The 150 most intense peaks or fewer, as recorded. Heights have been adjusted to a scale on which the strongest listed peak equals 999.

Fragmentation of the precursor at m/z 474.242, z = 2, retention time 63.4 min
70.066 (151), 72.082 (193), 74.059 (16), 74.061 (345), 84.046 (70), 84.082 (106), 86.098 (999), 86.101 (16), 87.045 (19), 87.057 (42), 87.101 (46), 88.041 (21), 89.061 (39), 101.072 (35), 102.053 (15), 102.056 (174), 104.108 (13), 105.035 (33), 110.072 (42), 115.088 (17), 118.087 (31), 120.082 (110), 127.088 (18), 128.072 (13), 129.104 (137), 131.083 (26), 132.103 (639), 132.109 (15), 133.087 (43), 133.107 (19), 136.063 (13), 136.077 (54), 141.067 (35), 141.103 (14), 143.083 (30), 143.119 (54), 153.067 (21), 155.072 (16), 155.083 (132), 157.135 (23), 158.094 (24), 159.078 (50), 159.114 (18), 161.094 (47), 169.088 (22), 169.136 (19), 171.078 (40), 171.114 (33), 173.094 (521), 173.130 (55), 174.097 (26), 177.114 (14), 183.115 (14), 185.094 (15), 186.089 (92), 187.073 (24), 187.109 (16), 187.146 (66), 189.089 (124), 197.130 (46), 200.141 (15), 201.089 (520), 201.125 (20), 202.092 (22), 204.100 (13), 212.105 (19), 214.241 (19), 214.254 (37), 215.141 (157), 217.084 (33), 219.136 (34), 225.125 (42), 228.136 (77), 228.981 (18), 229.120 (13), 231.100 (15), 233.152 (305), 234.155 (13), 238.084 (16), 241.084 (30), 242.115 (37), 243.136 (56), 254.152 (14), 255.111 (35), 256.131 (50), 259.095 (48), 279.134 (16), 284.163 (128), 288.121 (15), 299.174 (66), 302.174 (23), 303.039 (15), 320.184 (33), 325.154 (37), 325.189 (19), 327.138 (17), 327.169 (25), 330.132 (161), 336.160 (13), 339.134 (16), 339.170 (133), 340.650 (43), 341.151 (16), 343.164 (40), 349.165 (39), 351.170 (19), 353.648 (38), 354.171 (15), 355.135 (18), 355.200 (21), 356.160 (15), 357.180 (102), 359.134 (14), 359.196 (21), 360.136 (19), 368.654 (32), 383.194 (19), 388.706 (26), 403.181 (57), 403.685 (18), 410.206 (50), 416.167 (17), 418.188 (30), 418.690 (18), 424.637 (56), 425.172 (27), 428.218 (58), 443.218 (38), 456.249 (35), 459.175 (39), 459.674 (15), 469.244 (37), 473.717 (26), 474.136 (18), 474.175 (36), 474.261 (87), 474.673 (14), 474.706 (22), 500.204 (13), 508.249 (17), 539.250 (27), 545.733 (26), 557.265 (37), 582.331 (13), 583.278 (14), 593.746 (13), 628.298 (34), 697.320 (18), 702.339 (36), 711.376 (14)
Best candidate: AEELNASTL (confidence 99%)
Formula: C39H66N10O17
Intensity explained: 59%
Species: Homo sapiens
Precursor neutral mass: 946.469 Da
Residues whose order the peaks leave open: A1-E2
Interpreted peaks:
74.061,immonium T
84.046,immonium E-H2O
86.098,immonium L/I
87.057,immonium N
102.056,immonium E
131.083,internal AS-CO
132.103,y(1)
133.107,y(1) M+1
141.067,internal AS-H2O
158.094,internal NA-CO
159.078,internal AS
161.094,internal ST-CO
171.078,internal ST-H2O
173.094,a(2)
174.097,a(2) M+1
186.089,internal NA
189.089,internal ST
200.141,internal LN-CO
201.089,b(2)
202.092,b(2) M+1
215.141,y(2)-H2O
225.125,internal EL-H2O
228.136,internal LN
231.100,internal EE-CO
233.152,y(2)
234.155,y(2) M+1
241.084,internal EE-H2O
243.136,internal EL
259.095,internal EE
299.174,internal LNA
302.174,y(3)-H2O
320.184,y(3)
330.132,b(3)
339.170,internal ELN-H2O
357.180,internal ELN
428.218,internal ELNA
443.218,b(4)
539.250,b(5)-H2O
557.265,b(5)
628.298,b(6)
697.320,b(7)-H2O

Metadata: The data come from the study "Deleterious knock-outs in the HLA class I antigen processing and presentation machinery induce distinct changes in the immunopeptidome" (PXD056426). The biological material was derived from Homo sapiens. Experimental condition: strain: HAP1; material: cultured cells; extract: HLA class I immunopeptides (W6/32 immunoprecipitation). Sample preparation did not include digestion with a protease. Acquired on Q Exactive HF with HCD.